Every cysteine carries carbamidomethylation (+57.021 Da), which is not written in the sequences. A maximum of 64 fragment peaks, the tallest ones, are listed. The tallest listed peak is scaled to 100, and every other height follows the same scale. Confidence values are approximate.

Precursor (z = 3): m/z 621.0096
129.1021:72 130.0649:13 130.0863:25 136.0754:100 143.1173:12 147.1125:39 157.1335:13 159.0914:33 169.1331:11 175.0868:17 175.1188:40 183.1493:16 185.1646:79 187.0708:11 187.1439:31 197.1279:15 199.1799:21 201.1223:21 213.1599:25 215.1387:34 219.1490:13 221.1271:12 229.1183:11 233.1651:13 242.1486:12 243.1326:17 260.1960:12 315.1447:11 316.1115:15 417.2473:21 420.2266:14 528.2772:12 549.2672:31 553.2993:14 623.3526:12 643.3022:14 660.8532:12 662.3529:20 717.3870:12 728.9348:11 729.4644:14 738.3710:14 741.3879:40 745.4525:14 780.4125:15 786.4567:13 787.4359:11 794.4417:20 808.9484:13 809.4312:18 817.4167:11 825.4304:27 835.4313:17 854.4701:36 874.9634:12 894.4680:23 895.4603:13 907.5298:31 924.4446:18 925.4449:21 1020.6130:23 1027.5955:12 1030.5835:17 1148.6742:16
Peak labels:
y1-H2O+	129.1021
y1-NH3+	130.0863
y1+	147.1125
a2+	183.1493
y2+	260.1960
b5+	553.2993
y7+	741.3879
y8+	854.4701
b8+	894.4680
Plausible peptides:
1. IPVENINNLLDAAHSLK, probable
PTMs: none
Calculated monoisotopic mass: 1860.0105 Da
Share of listed intensity explained: 20%
Bond coverage: 6 of 16
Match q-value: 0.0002
Neutral mass: 1860.007 Da
Order taken from the database: I1-N5, I6-N8, D11-S15
Looks chimeric with: DKDQGVYEDFIECLK/3 at m/z 620.29, with y3+ 420.2266, y4+ 549.2672, b6+ 643.3022, y5+ 662.3529, y7+ 924.4446

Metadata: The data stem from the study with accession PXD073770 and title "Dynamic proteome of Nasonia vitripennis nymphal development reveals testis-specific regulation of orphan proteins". Taxonomy: Nasonia vitripennis. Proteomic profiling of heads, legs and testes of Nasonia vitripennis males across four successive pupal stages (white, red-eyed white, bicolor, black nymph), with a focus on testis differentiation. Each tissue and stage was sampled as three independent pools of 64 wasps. Digest: trypsin. Spectra from Q Exactive HF.